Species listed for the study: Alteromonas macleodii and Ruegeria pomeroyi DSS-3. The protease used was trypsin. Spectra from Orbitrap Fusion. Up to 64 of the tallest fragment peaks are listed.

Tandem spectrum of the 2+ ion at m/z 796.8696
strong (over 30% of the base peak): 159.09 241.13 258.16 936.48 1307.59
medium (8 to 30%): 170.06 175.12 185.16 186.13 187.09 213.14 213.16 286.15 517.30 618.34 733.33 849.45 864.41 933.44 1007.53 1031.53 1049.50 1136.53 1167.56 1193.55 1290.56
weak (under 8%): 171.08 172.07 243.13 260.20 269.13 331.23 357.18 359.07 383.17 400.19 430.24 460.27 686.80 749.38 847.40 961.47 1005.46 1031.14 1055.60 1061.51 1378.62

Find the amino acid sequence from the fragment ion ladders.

Charge 2+ and m/z 796.8696 put the neutral mass of the precursor at 1591.725 Da.

In the y series, reading runs from the C-terminus and begins at water plus a proton (19.018):
y2 260.20: +241.18 = a gap that may be K + L/I (this step gives no order)
y3 331.23: +71.03 = A
y4 460.27: +129.04 = E
y5 517.30: +57.03 = G
y6 618.34: +101.04 = T
y7 749.38: +131.04 = M
y8 864.41: +115.03 = D
y10 1049.50: +185.09 = a gap that may be A + N, or G + Q (this step gives no order)
y11 1136.53: +87.03 = S
y12 1193.55: +57.02 = G
y13 1307.59: +114.04 = N
Subtracting the last y ion from MH+: 285.14 = a gap that may be E + R, or V + W (this step gives no order)

b ions read from the N-terminal end; the starting point is a proton (1.007):
b2 286.15: +285.14 = a gap that may be E + R, or V + W (this step gives no order)
b3 400.19: +114.04 = N

Putting the steps together: (285.14 Da)NGS(185.09 Da)DMTGEA(241.18 Da). This is not a full sequence.

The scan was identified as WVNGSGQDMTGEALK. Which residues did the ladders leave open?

WV weighs 285.148, for the gap of 285.14.
GQ weighs 185.080, for the gap of 185.09.
LK weighs 241.179, for the gap of 241.18.
Peptide mass: 1591.730 Da (calculated).

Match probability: 0.99
Annotated peaks:
  159.09 immonium W
  172.07 NG internal
  258.16 a2
  260.20 y2
  286.15 b2
  331.23 y3
  383.17 b3-NH3
  400.19 b3
  460.27 y4
  517.30 y5
  618.34 y6
  749.38 y7
  864.41 y8
  1049.50 y10
  1136.53 y11
  1193.55 y12
  1290.56 y13-NH3
  1307.59 y13